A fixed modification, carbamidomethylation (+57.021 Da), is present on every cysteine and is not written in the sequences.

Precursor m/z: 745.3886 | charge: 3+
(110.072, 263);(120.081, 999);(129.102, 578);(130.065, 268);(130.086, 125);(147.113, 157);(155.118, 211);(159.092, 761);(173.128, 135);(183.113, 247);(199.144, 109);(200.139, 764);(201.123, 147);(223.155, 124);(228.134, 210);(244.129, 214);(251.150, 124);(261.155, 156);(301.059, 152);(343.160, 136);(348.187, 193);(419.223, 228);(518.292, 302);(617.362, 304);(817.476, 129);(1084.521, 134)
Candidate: NLDVDKLNGDWFSIVVASNK (very strong)
PTMs: none
Molecular formula: C100H156N26O32
Calculated mass: 2233.1379 Da
Precursor mass error: +2.7 ppm
Explained intensity: 84%
Backbone bonds with an ion: 10 of 19
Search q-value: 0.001
Measured neutral mass: 2233.144 Da
Ions assigned:
- y1, 147.113
- y2, 261.155
- y3, 348.187
- y4, 419.223
- y5, 518.292
- y6, 617.362
- y8, 817.476
- b2, 228.134
- b3, 343.160
- b10, 1084.521
- y1-H2O, 129.102
- y1-NH3, 130.086
- y2-NH3, 244.129
- a2, 200.139
- internal SI-CO, 173.128
- internal SI-H2O, 183.113
- internal VV, 199.144
- internal SI, 201.123
- immonium F, 120.081
- immonium W, 159.092

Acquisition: Sample species: Rattus norvegicus. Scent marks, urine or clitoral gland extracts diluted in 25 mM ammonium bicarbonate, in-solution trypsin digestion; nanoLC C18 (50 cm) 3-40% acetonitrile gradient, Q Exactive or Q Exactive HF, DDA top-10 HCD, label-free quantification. Digestion protease: trypsin.